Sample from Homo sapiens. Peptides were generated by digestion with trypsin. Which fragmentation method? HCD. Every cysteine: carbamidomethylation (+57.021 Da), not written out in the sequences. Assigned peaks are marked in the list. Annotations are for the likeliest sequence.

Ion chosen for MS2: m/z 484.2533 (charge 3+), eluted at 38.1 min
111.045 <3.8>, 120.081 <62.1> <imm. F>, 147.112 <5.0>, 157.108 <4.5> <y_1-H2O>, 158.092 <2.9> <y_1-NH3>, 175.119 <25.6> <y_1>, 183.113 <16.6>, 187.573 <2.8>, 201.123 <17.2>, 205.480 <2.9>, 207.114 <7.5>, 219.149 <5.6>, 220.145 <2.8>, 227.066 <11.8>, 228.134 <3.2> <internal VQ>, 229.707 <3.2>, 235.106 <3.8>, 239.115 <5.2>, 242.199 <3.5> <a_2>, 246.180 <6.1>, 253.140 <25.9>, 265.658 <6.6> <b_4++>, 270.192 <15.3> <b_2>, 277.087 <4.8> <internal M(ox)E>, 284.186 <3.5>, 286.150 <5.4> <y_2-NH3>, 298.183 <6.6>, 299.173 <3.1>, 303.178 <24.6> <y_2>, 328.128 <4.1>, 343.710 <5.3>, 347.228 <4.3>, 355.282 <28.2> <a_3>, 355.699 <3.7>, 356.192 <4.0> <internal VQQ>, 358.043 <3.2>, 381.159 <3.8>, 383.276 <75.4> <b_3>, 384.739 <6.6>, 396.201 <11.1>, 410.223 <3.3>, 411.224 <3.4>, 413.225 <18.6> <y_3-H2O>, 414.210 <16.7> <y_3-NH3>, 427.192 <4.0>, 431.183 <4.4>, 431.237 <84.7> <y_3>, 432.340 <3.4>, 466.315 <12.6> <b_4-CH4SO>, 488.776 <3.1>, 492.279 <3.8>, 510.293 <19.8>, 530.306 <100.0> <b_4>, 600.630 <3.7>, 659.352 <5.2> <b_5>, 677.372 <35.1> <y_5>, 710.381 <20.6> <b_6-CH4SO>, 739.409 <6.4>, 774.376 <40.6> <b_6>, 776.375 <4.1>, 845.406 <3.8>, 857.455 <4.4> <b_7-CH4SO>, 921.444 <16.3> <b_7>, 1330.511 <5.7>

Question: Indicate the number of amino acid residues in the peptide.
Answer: Peptide length = 11 residues.

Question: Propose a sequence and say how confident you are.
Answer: RLIM(ox)EDFVQQR [0.99]

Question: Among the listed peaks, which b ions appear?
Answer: b2, b3, b4, b5, b6 and b7.

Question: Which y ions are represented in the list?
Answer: y1, y2, y3 and y5.